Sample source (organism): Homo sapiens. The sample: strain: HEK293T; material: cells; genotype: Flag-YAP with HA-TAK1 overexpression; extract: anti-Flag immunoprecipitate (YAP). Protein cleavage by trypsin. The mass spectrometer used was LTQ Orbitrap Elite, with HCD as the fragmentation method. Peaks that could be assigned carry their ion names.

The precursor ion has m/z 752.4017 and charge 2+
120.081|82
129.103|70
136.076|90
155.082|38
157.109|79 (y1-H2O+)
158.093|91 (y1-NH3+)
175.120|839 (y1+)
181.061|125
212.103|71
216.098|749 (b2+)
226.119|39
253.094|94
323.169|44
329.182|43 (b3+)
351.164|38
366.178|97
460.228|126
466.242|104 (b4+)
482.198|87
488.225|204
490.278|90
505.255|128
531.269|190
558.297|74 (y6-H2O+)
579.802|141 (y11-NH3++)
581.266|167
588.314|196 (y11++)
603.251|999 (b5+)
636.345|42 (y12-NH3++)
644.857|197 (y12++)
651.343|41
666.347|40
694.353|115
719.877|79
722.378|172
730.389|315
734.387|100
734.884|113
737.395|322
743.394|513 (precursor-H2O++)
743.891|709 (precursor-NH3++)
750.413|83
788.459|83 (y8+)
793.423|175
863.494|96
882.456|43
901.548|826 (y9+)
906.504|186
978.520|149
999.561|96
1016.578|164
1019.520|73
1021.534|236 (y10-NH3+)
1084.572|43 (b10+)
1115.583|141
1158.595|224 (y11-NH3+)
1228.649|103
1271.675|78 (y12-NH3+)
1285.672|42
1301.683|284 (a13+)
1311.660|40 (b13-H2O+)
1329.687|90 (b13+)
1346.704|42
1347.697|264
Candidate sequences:
1. SQIHDIVLVGGSTR, carrying a sodium ion in place of a proton (+21.982 Da) at an undetermined site (good, 90%)
Protein's organism: Homo sapiens